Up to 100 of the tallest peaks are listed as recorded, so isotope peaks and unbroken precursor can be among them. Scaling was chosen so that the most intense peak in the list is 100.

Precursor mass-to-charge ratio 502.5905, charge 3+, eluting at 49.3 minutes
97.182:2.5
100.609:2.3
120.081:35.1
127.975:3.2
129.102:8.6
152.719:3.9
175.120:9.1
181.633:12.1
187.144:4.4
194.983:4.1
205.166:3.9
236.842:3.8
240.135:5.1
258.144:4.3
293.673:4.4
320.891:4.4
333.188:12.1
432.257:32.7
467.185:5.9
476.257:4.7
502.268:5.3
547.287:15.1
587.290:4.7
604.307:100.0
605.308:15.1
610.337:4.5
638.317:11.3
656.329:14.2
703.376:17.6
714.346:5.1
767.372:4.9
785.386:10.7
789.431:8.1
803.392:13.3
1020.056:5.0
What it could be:
1. EKAPTEFVGDVSAR - near certain, 99%
PTMs: none
Molecular formula: C65H104N18O23
Theoretical neutral mass: 1504.7522 Da
Mass error: -1.7 ppm
Matched intensity: 75%
Bonds covered: 8 of 13
Species: Arabidopsis thaliana
Neutral mass: 1504.750 Da
Fragment matches:
604.307,y6+
120.081,F immonium
432.257,y4+
703.376,y7+
605.308,y6+ M+1
547.287,y5+
656.329,b6+
803.392,b7+
333.188,y3+
638.317,b6-H2O+
785.386,b7-H2O+
175.120,y1+
240.135,b2-H2O+
587.290,b11++
258.144,b2+

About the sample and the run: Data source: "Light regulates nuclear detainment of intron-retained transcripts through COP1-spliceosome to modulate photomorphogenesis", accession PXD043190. Species sampled: Arabidopsis thaliana. Conditions of this sample: genotype: DCS1 overexpression (YFP tag); treatment: immunoprecipitation bait DCS1 (YFP tag). The sample was digested using trypsin. Fragmentation was carried out by HCD, with Orbitrap Fusion as the instrument.